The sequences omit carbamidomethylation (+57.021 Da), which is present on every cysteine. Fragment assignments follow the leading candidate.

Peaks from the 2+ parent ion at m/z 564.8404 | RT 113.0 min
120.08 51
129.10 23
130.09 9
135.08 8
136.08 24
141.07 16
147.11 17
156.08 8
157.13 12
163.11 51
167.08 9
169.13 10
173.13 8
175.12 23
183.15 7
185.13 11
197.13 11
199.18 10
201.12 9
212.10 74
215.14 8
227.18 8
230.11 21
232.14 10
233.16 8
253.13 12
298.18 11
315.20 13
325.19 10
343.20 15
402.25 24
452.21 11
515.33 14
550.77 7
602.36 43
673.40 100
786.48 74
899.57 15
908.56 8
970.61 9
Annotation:
ion	m/z
y1	175.12
y2	232.14
y4	402.25
y5	515.33
y6	602.36
y7	673.40
y8	786.48
y9	899.57
y10	970.61
b3	230.11
b4	343.20
b2-18	141.07
b3-18	212.10
b4-18	325.19
a4	315.20
internal AL-28	157.13
internal SL-28	173.13
internal AL	185.13
internal LL-28	199.18
internal SL	201.12
internal LL	227.18
Peptide: GTALLASLGLGR 99%
Modified residues: none; Precursor mass error: -0.0 ppm; Bond coverage: 9 of 11; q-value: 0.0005; Order not fixed by the main ion series: G1-T2, G9-L10

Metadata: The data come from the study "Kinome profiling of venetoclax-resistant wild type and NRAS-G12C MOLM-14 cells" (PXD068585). The sample under study is from Homo sapiens. Conditions of this sample: strain: MOLM-14; material: cells; genotype: NRAS G12C; extract: multiplexed kinase inhibitor bead enrichment. Cleavage enzyme: trypsin. The measurements used Q Exactive HF as the mass spectrometer and HCD for fragmentation.